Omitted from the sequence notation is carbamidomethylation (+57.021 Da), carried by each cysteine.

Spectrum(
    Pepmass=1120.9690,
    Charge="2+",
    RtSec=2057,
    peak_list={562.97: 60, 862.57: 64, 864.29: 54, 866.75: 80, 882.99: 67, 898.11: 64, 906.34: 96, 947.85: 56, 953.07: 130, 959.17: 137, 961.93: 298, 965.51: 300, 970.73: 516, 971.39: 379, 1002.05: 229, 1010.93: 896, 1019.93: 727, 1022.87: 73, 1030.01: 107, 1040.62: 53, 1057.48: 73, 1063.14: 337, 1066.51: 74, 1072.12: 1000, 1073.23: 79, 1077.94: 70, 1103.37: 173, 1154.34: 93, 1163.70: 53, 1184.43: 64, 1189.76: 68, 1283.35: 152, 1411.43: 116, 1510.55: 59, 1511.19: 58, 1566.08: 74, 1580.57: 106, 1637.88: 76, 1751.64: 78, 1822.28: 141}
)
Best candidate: VSDCTPAVEKPVS[Phospho]DADASEPS (prob. 70%); or VSDCTPAVEKPVSDADAS[Phospho]EPS (prob. 25%)
Protein's organism: Mus musculus | Precursor neutral mass: 2239.923 Da
What each peak is, taking the likeliest candidate: 1057.48 = y10; 1154.34 = y11; 1411.43 = y13; 1510.55 = y14; 562.97 = b5; 1283.35 = b12; 1751.64 = b16; 1580.57 = y16-H3PO4; 906.34 = b18-H3PO4^2; 971.39 = b19-H3PO4^2; 1010.93 = b19-H2O^2; 959.17 = b9 or y10-H3PO4; 1019.93 = b19^2 or b20-H3PO4^2; 1072.12 = precursor-H3PO4^2

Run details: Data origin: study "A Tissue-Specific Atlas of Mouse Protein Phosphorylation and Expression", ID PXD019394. This sample is of Mus musculus origin. Conditions of this sample: run type: fraction series; material: testis; extract: phosphopeptides, SCX-IMAC enrichment; fraction: 4. The protein sample was treated with trypsin for digestion. Instrument = LTQ Orbitrap; fragmentation = CID. The fragment scans are low resolution (about ±0.5 m/z).